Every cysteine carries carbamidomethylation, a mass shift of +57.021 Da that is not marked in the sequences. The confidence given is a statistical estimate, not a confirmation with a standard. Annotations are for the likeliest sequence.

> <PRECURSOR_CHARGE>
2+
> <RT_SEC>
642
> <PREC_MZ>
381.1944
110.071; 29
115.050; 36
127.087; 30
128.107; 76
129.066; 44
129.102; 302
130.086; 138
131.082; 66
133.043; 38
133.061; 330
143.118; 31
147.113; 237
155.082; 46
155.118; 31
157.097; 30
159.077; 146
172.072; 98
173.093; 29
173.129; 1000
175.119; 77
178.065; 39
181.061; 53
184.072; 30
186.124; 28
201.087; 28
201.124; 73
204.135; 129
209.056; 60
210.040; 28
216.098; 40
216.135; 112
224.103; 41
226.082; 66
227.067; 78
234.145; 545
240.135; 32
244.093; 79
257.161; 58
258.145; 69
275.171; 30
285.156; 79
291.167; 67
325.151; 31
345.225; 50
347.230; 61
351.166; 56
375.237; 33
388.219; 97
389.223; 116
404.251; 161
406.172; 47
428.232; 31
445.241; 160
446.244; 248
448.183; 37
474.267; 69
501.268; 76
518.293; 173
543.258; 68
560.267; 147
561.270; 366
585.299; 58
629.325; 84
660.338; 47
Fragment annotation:
m/z 147.113: y1 +K
m/z 234.145: y2 +S
m/z 347.230: y3 +L
m/z 404.251: y4 +G
m/z 518.293: y5 +N
m/z 244.093: b2 +DQ
m/z 129.102: y1-H2O
m/z 130.086: y1-NH3
m/z 216.135: y2-H2O
m/z 501.268: y5-NH3
m/z 629.325: y6-NH3
m/z 226.082: b2-H2O
m/z 227.067: b2-NH3
m/z 216.098: a2
m/z 240.135: internal-GLS-H2O
m/z 258.145: internal-GLS
m/z 285.156: internal-NGL
Best hit: DQNGLSK
How sure: 0.99
PTMs: none | Formula: C30H52N10O13 | Theoretical neutral mass: 760.3715 Da | Mass error: +3.6 ppm | Share of listed intensity explained: 34% | Bonds covered: 5 of 6 | Organism: Homo sapiens | Residues the ladder does not order: D1-Q2
Another precursor seems to contribute: TVDGPSGK (2+), giving b2 201.124, y2 204.135, y3 291.167, y4 388.219, y5 445.241, y6 560.267

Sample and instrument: Source organism: Homo sapiens. Recorded for this sample: strain: HEK293T; material: cells; genotype: control vector; treatment: control (empty vector); extract: anti-Flag immunoprecipitation. Protease for the digest: trypsin. Measured on Orbitrap Fusion Lumos (HCD).